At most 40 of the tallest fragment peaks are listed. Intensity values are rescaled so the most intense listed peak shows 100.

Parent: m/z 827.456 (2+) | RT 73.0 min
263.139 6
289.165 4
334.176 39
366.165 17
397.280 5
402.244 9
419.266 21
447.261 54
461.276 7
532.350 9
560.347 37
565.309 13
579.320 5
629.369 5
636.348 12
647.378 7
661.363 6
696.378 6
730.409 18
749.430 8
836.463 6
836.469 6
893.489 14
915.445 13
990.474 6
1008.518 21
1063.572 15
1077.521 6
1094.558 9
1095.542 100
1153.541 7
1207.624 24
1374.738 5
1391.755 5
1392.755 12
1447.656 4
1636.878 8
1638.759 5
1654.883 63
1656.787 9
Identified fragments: y2+ 289.17; y3+ 402.24; y4+ 565.31; y5+ 636.35; y6+ 749.43; y7+ 836.46; y8+ 893.49; y10+ 1094.56; y11+ 1207.62; y13+ 1391.76; y13++ 696.38; b2+ 263.14; b3+ 334.18; b4+ 447.26; b5+ 560.35; b6+ 647.38; y10-NH3+ 1077.52; y13-NH3+ 1374.74; b6-H2O+ 629.37; a4+ 419.27; a5+ 532.35; internal VALI 397.28; internal IAYI 461.28
Sequence: YVALISNGSIAYINR
Estimated confidence: confident, 99%
Monoisotopic mass: 1652.8886 Da | Backbone bonds with an ion: 12 of 14 | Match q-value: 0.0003 | Measured neutral mass: 1652.897 Da | Residues the ladder does not order: Y1-V2, N14-R15

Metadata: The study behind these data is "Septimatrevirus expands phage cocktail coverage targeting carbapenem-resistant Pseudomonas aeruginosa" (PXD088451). Septimatrevirus and Pbunavirus phages were isolated and characterized for host range against carbapenem-resistant Pseudomonas aeruginosa, cytotoxicity and cocktail stability. Proteomics was used to characterize a purified phage preparation (virion proteins); a single run is deposited. The enzyme used for digestion was trypsin. MS instrument: timsTOF HT.